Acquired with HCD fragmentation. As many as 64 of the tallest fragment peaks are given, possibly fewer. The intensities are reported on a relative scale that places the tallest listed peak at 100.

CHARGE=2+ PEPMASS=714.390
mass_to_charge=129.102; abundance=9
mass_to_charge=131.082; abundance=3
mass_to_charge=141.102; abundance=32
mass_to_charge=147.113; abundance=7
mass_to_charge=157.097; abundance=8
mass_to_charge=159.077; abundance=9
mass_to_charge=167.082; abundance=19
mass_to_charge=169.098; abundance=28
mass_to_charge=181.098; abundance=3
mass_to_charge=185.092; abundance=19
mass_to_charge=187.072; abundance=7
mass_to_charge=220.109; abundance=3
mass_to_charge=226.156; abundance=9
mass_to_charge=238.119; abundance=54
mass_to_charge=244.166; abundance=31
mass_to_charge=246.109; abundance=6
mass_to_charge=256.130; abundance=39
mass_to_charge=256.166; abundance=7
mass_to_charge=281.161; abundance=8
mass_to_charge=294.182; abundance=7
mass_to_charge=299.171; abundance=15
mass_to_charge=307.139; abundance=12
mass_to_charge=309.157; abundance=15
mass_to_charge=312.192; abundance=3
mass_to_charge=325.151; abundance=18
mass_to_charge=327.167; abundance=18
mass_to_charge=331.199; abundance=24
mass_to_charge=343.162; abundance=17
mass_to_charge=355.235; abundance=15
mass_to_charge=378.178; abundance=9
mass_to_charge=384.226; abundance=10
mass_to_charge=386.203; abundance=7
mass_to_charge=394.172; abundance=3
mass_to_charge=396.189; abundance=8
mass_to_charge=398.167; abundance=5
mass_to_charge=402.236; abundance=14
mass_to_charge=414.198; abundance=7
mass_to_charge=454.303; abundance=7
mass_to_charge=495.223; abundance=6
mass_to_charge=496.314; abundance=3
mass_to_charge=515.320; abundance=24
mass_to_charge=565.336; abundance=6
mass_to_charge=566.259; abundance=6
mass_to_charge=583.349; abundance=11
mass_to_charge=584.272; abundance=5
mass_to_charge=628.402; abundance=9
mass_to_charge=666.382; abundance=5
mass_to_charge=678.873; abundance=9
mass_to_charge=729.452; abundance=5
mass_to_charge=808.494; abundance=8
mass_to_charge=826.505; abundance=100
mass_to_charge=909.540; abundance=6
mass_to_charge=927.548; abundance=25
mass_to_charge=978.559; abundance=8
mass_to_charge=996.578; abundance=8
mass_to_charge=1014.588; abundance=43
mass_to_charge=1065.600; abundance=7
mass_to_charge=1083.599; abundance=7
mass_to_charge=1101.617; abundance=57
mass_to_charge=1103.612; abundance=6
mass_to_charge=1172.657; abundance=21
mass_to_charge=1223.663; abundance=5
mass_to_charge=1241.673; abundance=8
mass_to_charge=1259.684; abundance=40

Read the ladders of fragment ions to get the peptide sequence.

With m/z 714.390 and charge 2+, the precursor has a neutral mass of 1426.765 Da.

Reading from the C-terminal end, the y series starts at water plus a proton (19.018):
y1 147.113: +128.095 = K
y2 244.166: +97.053 = P
y3 331.199: +87.033 = S
y4 402.236: +71.037 = A
y5 515.320: +113.084 = L/I
y6 628.402: +113.082 = L/I
y7 729.452: +101.050 = T
y8 826.505: +97.053 = P
y9 927.548: +101.043 = T
y10 1014.588: +87.040 = S
y11 1101.617: +87.029 = S
y12 1172.657: +71.040 = A
y13 1259.684: +87.027 = S
MH+ - last y ion: 168.09 = maybe A + P; order not shown

b series | from N-terminus | start H+ (1.007):
b2 169.098: +168.091 = maybe A + P; order not shown
b3 256.130: +87.032 = S
b4 327.167: +71.037 = A
b5 414.198: +87.031 = S

So far the sequence reads <168.091>SASSTPTLLASPK, with masses in place of the unread parts. L stands for leucine or isoleucine, which have the same mass.

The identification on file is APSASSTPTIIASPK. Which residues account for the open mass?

168.091 Da is AP, whose residues add up to 168.090.
Total: 1426.767 Da calculated, 1426.765 Da from the precursor.

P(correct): 0.99
Annotated peaks: 129.10 = y1-H2O | 131.08 = int. SA-CO | 141.10 = a2 | 147.11 = y1 | 157.10 = int. PS-CO | 159.08 = int. SA | 167.08 = int. PS-H2O | 169.10 = b2 | 185.09 = int. PS | 226.16 = y2-H2O | 238.12 = b3-H2O | 244.17 = y2 | 246.11 = int. SAS | 256.13 = b3 | 294.18 = int. PTI-H2O | 299.17 = a4 | 309.16 = b4-H2O | 312.19 = int. PTI | 327.17 = b4 | 331.20 = y3 | 343.16 = int. PSAS | 384.23 = y4-H2O | 386.20 = a5 | 396.19 = b5-H2O | 402.24 = y4 | 414.20 = b5 | 496.31 = int. PTIIA | 515.32 = y5 | 583.35 = int. PTIIAS | 584.27 = b7-H2O | 628.40 = y6 | 678.87 = y14^2 | 729.45 = y7 | 808.49 = y8-H2O | 826.51 = y8 | 909.54 = y9-H2O | 927.55 = y9 | 996.58 = y10-H2O | 1014.59 = y10 | 1083.60 = y11-H2O | 1101.62 = y11 | 1172.66 = y12 | 1241.67 = y13-H2O | 1259.68 = y13